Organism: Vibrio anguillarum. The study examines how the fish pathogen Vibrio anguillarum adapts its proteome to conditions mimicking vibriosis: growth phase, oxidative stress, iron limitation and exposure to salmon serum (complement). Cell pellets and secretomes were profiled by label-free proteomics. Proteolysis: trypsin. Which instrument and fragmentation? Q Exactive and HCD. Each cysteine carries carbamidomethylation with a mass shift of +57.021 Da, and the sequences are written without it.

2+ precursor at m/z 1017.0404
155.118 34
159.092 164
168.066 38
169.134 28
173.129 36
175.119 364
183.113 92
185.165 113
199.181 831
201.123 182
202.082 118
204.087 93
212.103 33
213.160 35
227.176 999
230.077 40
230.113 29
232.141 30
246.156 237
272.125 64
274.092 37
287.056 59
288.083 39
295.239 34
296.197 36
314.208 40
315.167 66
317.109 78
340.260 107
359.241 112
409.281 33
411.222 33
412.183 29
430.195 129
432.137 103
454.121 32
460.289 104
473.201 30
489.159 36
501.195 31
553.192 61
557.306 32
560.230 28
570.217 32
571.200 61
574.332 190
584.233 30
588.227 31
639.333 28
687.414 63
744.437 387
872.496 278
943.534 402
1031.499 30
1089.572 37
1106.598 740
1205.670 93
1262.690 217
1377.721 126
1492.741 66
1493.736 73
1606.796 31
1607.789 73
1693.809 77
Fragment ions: [(175.119, "y_1+"), (246.156, "y_2+"), (359.241, "y_3+"), (460.289, "y_4+"), (574.332, "y_5+"), (687.414, "y_6+"), (744.437, "y_7+"), (872.496, "y_8+"), (943.534, "y_9+"), (1106.598, "y_10+"), (1205.670, "y_11+"), (1262.690, "y_12+"), (1377.721, "y_13+"), (1492.741, "y_14+"), (1606.796, "y_15+"), (1693.809, "y_16+"), (227.176, "b_2+"), (340.260, "b_3+"), (557.306, "y_5-NH3+"), (1089.572, "y_10-NH3+"), (409.281, "b_4-H2O+"), (639.333, "b_6-NH3+"), (199.181, "a_2+"), (173.129, "internal LS-CO"), (183.113, "internal LS-H2O"), (201.123, "internal LS"), (202.082, "internal SN"), (230.077, "internal ND"), (272.125, "internal DGV"), (288.083, "internal DDG"), (296.197, "internal LLS-H2O"), (314.208, "internal LLS"), (315.167, "internal LSN"), (317.109, "internal SND"), (430.195, "internal LSND"), (432.137, "internal SNDD"), (1493.736, "y_14+ isotope")]
ID: ILLSNDDGVYAQGLNTLAR
Certainty: firm, 99%
Modified residues: none
Molecular formula: C88H145N25O30
Calculated monoisotopic mass: 2032.0589 Da
Intensity explained: 84%
Backbone bonds with an ion: 17 of 18
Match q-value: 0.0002
Protein match: 5'-nucleotidase SurE (surE, B1P7G5)
Residues: 3-21
Taxon: Vibrio anguillarum
Precursor neutral mass: 2032.066 Da
Residues whose order the peaks leave open: none